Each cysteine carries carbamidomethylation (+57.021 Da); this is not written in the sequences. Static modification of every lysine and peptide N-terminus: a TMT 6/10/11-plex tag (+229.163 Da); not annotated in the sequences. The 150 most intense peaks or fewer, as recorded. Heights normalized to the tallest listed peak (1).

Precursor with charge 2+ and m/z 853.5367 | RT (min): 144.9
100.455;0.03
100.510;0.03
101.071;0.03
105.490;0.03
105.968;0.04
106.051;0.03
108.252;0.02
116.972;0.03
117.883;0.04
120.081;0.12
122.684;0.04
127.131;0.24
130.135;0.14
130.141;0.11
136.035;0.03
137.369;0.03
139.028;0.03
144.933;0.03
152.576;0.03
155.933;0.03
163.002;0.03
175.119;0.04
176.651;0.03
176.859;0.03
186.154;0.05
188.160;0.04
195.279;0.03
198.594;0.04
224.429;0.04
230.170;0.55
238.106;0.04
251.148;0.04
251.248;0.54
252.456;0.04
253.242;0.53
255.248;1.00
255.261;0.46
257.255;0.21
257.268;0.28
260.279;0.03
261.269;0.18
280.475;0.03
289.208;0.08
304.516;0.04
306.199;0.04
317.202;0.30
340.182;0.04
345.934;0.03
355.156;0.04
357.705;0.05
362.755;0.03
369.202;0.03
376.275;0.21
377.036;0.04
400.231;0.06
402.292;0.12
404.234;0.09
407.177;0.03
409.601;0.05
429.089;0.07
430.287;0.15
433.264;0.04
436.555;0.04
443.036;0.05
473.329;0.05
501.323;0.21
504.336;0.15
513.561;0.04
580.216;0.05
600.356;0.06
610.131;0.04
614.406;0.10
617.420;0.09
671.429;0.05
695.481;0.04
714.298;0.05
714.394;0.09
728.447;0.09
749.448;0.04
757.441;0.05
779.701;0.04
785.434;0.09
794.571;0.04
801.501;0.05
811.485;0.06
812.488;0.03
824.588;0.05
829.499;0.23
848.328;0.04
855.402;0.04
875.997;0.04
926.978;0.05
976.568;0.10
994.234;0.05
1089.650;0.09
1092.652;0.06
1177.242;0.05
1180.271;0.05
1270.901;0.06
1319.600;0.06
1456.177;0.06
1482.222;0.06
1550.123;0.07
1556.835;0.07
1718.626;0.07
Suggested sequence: SLALGGTFIIQK
Certainty: near certain
Calculated monoisotopic mass: 1705.0544 Da | Share of listed intensity explained: 35% | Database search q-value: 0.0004 | Taxon: Cyprinodon variegatus
Annotation: 101.07: Q immonium | 120.08: F immonium | 127.13: reporter ion | 130.14: reporter ion | 130.14: reporter ion | 230.17: cleaved tag | 289.21: a1 | 317.20: b1 | 376.28: y1 | 402.29: a2 | 430.29: b2 | 473.33: a3 | 501.32: b3 | 504.34: y2 | 614.41: b4 | 617.42: y3 | 671.43: b5 | 728.45: b6 | 801.50: a7 | 811.49: b7-H2O | 812.49: b7-H2O isotope | 829.50: b7 | 976.57: b8 | 1089.65: b9 | 1092.65: y8

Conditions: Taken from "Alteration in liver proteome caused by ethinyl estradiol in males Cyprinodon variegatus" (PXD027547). Organism of origin: Cyprinodon variegatus. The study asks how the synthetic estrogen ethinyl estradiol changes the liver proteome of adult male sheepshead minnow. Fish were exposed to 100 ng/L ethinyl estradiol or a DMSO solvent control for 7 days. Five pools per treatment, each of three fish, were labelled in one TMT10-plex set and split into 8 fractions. Recorded for this sample: run type: fraction series; material: liver; sex: male; TMT mix: 5 ethinyl estradiol 100 ng/L pools and 5 solvent control (DMSO) pools; time: 7 days exposure. The proteins had been digested by trypsin. Data acquired on LTQ Orbitrap Elite.